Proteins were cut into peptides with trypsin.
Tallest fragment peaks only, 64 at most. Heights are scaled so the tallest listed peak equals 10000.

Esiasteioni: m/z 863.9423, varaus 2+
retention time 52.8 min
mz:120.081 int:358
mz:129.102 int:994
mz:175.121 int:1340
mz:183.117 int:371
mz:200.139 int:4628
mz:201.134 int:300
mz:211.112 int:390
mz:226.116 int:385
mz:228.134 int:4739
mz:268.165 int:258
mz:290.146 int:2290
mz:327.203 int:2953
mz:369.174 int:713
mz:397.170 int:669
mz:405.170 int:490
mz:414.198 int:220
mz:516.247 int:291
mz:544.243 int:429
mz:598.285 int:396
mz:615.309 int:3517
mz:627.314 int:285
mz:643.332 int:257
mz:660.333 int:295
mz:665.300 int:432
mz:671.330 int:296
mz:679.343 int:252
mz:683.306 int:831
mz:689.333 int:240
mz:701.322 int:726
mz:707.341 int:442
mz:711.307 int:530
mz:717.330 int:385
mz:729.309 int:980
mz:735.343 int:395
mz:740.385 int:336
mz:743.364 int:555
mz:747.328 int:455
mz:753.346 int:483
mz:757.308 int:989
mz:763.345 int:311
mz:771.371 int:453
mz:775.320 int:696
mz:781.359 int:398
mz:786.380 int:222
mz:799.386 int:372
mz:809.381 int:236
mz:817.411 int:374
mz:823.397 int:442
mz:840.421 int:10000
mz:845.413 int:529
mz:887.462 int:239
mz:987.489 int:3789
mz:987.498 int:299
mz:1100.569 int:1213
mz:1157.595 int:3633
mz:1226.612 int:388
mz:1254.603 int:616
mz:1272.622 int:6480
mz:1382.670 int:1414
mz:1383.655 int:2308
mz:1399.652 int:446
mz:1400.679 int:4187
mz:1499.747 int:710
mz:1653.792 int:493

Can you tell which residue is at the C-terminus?
R, that is, arginine.

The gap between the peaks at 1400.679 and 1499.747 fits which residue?
It works out to 99.068, which fits valine (V) (residue mass 99.068).

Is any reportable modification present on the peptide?
Yep: deamidation on N5.

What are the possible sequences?
NLVQN[Deamidated]GLFPQPLDDR [99%]

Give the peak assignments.
| m/z | ion |
|---|---|
| 120.081 | imm F |
| 175.121 | y_1 |
| 200.139 | a_2 |
| 228.134 | b_2 |
| 290.146 | y_2 |
| 327.203 | b_3 |
| 405.170 | y_3 |
| 414.198 | QN[Deamidated]GL internal |
| 598.285 | y_5-NH3 |
| 615.309 | y_5 |
| 627.314 | b_6 |
| 743.364 | y_6 |
| 823.397 | y_7-NH3 |
| 840.421 | y_7 |
| 887.462 | b_8 |
| 987.489 | y_8 |
| 1100.569 | y_9 |
| 1157.595 | y_10 |
| 1254.603 | y_11-H2O |
| 1272.622 | y_11 |
| 1382.670 | y_12-H2O |
| 1383.655 | y_12-NH3 |
| 1400.679 | y_12 |
| 1499.747 | y_13 |

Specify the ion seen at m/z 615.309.
The peak at m/z 615.309 is y_5: the last 5 residues (PLDDR), charge 1+.